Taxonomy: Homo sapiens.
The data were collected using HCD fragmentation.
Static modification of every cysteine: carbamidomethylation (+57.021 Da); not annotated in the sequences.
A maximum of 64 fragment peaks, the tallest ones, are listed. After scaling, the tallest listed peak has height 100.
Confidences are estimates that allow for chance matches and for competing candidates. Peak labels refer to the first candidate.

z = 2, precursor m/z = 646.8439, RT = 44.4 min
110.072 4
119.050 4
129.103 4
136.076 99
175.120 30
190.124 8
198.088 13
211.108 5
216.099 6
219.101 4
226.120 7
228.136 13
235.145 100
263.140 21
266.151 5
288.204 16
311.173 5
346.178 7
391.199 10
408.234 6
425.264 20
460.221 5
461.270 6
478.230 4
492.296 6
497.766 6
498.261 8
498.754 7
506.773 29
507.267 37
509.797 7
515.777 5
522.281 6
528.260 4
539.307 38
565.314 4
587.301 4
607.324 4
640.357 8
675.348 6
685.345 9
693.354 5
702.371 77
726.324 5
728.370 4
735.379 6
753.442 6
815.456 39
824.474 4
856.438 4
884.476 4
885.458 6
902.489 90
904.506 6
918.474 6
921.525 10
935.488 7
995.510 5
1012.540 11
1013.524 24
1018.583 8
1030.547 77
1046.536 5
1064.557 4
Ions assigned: immonium H 110.07, immonium Y 136.08, y1+ 175.12, int. QS-H2O 198.09, int. QS 216.10, int. VQ 228.14, a2+ 235.15, b2+ 263.14, y2+ 288.20, b3+ 391.20, y6++ 408.23, y3+ 425.26, b4-H2O+ 460.22, b4+ 478.23, y8-H2O++ 506.77, y8-NH3++ 507.27, y8++ 515.78, y4-NH3+ 522.28, int. LYNH 528.26, y4+ 539.31, y9++ 565.31, y5-NH3+ 685.35, y5+ 702.37, y6+ 815.46, y7-H2O+ 884.48, y7-NH3+ 885.46, y7+ 902.49, y8-H2O+ 1012.54, y8-NH3+ 1013.52, y8+ 1030.55
Proposed peptide: YVQSLYNHLR, probability 0.99
Molecular formula: C59H89N17O16; Calculated monoisotopic mass: 1291.6673 Da; Mass error: +4.6 ppm; Measured neutral mass: 1291.673 Da; Order taken from the database: none